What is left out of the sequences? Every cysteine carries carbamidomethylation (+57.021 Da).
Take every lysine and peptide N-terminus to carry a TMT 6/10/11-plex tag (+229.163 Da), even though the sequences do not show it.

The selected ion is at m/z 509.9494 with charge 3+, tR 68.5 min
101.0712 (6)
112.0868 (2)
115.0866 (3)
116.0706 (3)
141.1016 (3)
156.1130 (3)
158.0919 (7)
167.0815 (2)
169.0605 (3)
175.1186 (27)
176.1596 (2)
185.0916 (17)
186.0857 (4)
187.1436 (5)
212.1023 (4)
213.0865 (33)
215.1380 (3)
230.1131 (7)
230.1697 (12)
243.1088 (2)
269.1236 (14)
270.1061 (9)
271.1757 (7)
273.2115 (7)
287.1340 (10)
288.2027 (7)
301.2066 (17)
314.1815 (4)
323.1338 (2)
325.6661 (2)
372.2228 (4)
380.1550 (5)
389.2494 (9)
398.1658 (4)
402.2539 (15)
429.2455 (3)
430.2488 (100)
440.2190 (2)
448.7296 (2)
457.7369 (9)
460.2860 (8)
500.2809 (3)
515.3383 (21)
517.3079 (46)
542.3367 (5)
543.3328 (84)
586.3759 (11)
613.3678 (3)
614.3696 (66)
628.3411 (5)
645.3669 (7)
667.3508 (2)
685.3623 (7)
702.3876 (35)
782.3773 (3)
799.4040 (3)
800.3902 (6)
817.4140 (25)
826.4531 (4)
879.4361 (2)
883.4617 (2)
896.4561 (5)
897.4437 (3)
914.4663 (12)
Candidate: AELAPDGQGATLR, 99%
Molecular formula: C62[13C]4H111N18[15N]O22; Calculated monoisotopic mass: 1526.8256 Da; Backbone bonds with an ion: 12 of 12; Measured neutral mass: 1526.826 Da; Order not fixed by the main ion series: none
Annotated peaks:
101.0712 → immonium Q
112.0868 → immonium R-NH3
158.0919 → y_1-NH3
175.1186 → y_1
185.0916 → int PD-CO
186.0857 → int GQ
187.1436 → int TL-CO
212.1023 → int GAT-H2O
213.0865 → int PD
215.1380 → int TL
230.1131 → int GAT
230.1697 → whole tag
243.1088 → int GQG
270.1061 → int PDG
271.1757 → y_2-NH3
273.2115 → a_1
288.2027 → y_2
301.2066 → b_1
314.1815 → y_6-H2O²⁺
372.2228 → y_3-NH3
389.2494 → y_3
398.1658 → int PDGQ
402.2539 → a_2
430.2488 → b_2
448.7296 → y_9-H2O²⁺
457.7369 → y_9²⁺
460.2860 → y_4
500.2809 → y_5-NH3
515.3383 → a_3
517.3079 → y_5
543.3328 → b_3
586.3759 → a_4
614.3696 → b_4
628.3411 → y_6-NH3
645.3669 → y_6
685.3623 → y_7-NH3
702.3876 → y_7
799.4040 → y_8-H2O
800.3902 → y_8-NH3
817.4140 → y_8
826.4531 → b_6
883.4617 → b_7
896.4561 → y_9-H2O
897.4437 → y_9-NH3
914.4663 → y_9

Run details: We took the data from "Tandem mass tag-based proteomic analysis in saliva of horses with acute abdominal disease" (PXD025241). Taxonomy: Equus caballus. Conditions of this sample: material: saliva; mixed conditions: acute abdominal disease and healthy horses with pooled internal standard. The proteins had been digested by trypsin. The peptides were measured on Q Exactive Plus.